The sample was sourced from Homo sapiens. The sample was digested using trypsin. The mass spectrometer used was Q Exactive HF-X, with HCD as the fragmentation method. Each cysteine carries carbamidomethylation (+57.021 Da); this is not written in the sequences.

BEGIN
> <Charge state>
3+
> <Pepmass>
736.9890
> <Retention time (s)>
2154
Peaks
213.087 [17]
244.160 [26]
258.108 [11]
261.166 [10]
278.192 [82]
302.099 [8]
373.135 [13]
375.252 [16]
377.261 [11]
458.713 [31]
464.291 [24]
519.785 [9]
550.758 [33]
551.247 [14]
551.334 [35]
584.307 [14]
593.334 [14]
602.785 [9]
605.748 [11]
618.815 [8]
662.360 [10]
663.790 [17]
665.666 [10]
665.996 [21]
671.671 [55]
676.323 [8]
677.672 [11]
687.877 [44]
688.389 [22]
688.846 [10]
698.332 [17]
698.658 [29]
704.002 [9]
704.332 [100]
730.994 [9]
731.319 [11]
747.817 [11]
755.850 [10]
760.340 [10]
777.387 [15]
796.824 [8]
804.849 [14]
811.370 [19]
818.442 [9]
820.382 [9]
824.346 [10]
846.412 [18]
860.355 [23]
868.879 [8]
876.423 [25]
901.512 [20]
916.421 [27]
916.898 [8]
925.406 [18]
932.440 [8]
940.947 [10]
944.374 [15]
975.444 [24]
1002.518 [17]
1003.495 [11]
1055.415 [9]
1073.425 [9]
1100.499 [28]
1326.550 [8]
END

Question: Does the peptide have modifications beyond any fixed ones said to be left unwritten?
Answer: Yes. The peptide carries the following: a SILAC label on K1, phosphorylation on S11, phosphorylation on S13 and a heavy SILAC label on R18.

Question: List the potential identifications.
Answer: K[Label:2H(4)]EIQNGNLHES[Phospho]DS[Phospho]ESVPR[Label:13C(6)] (almost certain, 99%)

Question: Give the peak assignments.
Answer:
704.332: precursor-H3PO4+++
278.192: y2+
244.160: b2-H2O+
464.291: y4+
901.512: b8+
925.406: y16-H3PO4++
375.252: b3+
777.387: y7-H3PO4+
944.374: y8-H3PO4+
593.334: y5+
584.307: b10++
804.849: y14-H3PO4++
377.261: y3+
747.817: y13-H3PO4++
731.319: precursor-NH3+++
605.748: y10-H3PO4++
760.340: y6+
261.166: y2-NH3+
662.360: y6-H3PO4+
824.346: b14-H3PO4++
519.785: b9++
1073.425: y9-H3PO4+
730.994: precursor-H2O+++
618.815: b11-H3PO4++
676.323: b12-H3PO4++
868.879: y15-H3PO4++

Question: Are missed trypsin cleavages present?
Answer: Zero missed sites.

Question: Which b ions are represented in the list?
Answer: b3, b8, b9 and b10.

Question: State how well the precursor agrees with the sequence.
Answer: Computed m/z 736.9904, giving -1.9 ppm error.

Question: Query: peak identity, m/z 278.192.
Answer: m/z 278.192 corresponds to y2+, i.e. the last 2 residues (PR), charge 1+.